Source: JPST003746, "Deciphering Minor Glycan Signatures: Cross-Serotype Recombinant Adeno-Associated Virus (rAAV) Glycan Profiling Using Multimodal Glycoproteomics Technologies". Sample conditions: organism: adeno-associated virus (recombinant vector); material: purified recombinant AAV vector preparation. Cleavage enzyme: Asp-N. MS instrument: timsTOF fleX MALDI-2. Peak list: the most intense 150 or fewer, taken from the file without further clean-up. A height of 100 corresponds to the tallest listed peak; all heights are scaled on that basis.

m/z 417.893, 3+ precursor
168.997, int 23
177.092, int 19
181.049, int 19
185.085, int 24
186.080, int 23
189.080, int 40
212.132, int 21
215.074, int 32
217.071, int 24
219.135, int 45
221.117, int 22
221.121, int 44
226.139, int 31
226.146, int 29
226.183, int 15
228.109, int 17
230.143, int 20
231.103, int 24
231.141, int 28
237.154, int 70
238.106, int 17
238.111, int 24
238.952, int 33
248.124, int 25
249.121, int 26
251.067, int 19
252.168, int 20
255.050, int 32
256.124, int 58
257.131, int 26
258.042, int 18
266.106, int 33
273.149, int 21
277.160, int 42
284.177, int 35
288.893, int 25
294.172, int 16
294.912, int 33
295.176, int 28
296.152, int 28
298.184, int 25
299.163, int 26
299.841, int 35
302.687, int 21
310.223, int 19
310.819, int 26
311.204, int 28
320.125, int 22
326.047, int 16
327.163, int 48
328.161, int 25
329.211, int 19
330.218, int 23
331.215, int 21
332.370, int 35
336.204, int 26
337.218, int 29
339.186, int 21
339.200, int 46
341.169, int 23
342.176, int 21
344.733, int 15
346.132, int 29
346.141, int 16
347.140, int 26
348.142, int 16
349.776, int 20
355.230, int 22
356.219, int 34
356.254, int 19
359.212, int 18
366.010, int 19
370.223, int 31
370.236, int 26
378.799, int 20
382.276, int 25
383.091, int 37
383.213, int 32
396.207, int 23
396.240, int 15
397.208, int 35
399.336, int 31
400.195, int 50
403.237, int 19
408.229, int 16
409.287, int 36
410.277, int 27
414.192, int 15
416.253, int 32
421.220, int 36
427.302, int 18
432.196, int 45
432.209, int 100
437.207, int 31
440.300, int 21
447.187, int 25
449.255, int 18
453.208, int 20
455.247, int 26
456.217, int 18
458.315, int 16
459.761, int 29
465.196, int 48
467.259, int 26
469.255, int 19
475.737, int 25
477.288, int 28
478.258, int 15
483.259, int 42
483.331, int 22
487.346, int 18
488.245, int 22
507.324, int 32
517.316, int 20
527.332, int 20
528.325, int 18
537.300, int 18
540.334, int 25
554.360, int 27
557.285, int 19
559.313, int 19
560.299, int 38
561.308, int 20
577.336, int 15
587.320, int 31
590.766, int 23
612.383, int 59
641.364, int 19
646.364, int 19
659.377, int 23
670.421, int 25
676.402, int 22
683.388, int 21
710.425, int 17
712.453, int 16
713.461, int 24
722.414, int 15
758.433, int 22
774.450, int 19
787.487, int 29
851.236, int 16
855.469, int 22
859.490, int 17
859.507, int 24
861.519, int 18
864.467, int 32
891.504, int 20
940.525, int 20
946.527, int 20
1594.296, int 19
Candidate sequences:
- DTFTKVKPSAAS: 55%
- other: 45%
Precursor neutral mass: 1250.657 Da
Peaks accounted for: 432.209 -> y5; 465.196 -> b4; 560.299 -> y6; 447.187 -> b4-H2O; 248.124 -> y3; 659.377 -> y7; 641.364 -> y7-H2O; 346.141 -> b3-H2O; 414.192 -> y5-H2O